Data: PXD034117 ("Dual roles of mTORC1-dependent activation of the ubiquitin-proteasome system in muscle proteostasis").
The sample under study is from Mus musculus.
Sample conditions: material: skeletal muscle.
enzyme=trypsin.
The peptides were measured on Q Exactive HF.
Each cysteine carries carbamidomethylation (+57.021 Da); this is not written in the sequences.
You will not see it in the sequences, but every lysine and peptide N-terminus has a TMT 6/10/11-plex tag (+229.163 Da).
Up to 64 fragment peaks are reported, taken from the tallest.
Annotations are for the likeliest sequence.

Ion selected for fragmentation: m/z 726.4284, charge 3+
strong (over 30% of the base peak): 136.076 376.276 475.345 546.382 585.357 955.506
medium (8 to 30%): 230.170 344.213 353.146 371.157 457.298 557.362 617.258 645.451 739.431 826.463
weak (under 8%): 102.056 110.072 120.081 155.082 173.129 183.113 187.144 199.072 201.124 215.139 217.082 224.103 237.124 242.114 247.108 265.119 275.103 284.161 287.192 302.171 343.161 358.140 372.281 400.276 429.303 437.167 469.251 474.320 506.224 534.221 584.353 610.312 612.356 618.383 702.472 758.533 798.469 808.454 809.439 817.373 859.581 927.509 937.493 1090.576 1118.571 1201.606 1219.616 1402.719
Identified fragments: y1 at 376.276; y2 at 475.345; y3 at 546.382; y4 at 645.451; y5 at 758.533; y6 at 859.581; b1 at 344.213; b2 at 457.298; b3 at 585.357; b5 at 739.431; b6 at 826.463; b7 at 955.506; b8 at 1118.571; b9 at 1219.616; b6-H2O at 808.454; b6-NH3 at 809.439; b7-H2O at 937.493; b9-H2O at 1201.606; b11-NH3 at 1402.719; a2 at 429.303; a3 at 557.362; a6 at 798.469; a7 at 927.509; a8 at 1090.576; internal PG at 155.082; internal TV-CO at 173.129; internal TV-H2O at 183.113; internal TL-CO at 187.144; internal SE-H2O at 199.072; internal TV at 201.124; internal TL at 215.139; internal SE at 217.082; internal PGS-H2O at 224.103; internal YT-CO at 237.124; internal PGS at 242.114; internal YT-H2O at 247.108; internal YT at 265.119; internal TVT-H2O at 284.161; internal TVT at 302.171; internal PGSE at 371.157; internal GSEY at 437.167; internal PGSEY at 534.221; immonium E at 102.056; immonium Y at 136.076; tag ion at 230.170
Ranked matches: {"NLQPGSEYTVTLVAVK": 0.99}
Mods: only the fixed ones
Formula: C93[13C]8H167N21[15N]2O29
Calculated mass: 2176.2509 Da
Mass error: +5.7 ppm
Share of listed intensity explained: 87%
Bonds covered: 14 of 15
Protein match: Fibronectin (Fn1, P11276)
Location: 1054-1069
Protein's organism: Mus musculus
Precursor neutral mass: 2176.263 Da
Stretches of unproven order: P4-G5